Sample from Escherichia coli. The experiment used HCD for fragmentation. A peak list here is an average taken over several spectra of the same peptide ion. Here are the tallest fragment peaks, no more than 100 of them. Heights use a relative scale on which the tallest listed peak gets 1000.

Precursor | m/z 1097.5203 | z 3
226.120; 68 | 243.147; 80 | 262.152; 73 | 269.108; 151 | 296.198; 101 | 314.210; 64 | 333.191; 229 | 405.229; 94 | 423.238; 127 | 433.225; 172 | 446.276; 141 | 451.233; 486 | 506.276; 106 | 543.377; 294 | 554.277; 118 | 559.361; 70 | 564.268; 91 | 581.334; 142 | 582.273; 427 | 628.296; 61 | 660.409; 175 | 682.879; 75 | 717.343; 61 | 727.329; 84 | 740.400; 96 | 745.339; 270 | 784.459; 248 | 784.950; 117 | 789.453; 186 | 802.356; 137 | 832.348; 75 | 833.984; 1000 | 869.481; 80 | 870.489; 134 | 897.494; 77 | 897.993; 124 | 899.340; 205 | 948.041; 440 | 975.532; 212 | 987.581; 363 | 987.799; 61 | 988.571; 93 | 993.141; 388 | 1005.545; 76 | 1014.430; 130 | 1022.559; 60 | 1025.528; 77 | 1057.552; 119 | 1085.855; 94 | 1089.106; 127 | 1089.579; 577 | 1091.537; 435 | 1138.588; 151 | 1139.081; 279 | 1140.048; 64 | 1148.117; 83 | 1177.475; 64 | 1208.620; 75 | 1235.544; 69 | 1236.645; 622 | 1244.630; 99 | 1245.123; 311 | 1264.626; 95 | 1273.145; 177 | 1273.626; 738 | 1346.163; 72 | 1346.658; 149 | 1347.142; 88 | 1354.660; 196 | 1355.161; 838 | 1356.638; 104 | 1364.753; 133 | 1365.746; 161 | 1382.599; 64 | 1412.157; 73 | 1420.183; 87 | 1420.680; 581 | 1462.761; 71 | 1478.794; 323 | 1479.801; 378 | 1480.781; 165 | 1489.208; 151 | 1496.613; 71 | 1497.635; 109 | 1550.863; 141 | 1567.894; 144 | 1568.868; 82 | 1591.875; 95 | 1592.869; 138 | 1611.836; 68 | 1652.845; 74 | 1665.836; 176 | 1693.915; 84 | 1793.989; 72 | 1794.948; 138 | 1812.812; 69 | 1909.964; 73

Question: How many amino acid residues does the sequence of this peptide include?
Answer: Residues: 28.

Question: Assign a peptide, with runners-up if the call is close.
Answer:
  EAIHMYGPDYGFDTTIN[+0.9840]KFNWETLIASR (0.99)

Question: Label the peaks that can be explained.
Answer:
262.152 → y2
333.191 → y3
446.276 → y4
559.361 → y5
660.409 → y6
789.453 → y7
975.532 → y8
1089.579 → y9
1236.645 → y10
1364.753 → y11
682.879 → y11^2
1479.801 → y12
740.400 → y12^2
1592.869 → y13
1693.915 → y14
1794.948 → y15
897.993 → y15^2
1909.964 → y16
1057.552 → y18^2
1139.081 → y19^2
1245.123 → y21^2
1273.626 → y22^2
1355.161 → y23^2
1420.680 → y24^2
1489.208 → y25^2
993.141 → y25^3
451.233 → b4
226.120 → b4^2
582.273 → b5
745.339 → b6
802.356 → b7
1014.430 → b9
1496.613 → b13
1462.761 → y12-NH3
1264.626 → y22-H2O^2
1346.163 → y23-H2O^2
1346.658 → y23-NH3^2
1412.157 → y24-NH3^2
433.225 → b4-H2O
564.268 → b5-H2O
727.329 → b6-H2O
423.238 → a4
554.277 → a5
717.343 → a6
1091.537 → p-H2O^3
269.108 → HM internal
1347.142 → y23-NH3^2 M+1
1365.746 → y11 M+1
1480.781 → y12 M+1
1497.635 → b13 M+1